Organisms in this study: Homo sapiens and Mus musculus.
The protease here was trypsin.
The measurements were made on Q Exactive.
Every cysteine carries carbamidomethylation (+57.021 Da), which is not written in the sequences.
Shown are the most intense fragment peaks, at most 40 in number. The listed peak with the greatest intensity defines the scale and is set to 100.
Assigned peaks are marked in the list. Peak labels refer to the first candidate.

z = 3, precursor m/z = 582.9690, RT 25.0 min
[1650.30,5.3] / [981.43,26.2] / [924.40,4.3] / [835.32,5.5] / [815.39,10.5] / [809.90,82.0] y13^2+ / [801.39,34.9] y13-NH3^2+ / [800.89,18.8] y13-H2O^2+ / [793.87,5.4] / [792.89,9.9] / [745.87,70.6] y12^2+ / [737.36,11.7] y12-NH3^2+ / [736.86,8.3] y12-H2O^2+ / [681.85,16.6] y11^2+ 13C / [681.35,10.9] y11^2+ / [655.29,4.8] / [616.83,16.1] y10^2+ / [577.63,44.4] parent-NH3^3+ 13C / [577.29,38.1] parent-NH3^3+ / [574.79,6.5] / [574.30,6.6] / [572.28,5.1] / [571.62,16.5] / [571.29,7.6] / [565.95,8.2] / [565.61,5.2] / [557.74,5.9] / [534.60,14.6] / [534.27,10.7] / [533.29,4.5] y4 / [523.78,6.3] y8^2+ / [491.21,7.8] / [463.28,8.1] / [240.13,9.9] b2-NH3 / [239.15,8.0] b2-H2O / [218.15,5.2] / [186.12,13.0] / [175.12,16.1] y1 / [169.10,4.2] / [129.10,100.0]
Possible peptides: {"KQEESVQKQEAMRR": "almost certain"}
Elemental formula: C70H123N25O25S | Precursor error: +0.5 ppm | Bond coverage: 7 of 13 | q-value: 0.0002 | Measured neutral mass: 1745.885 Da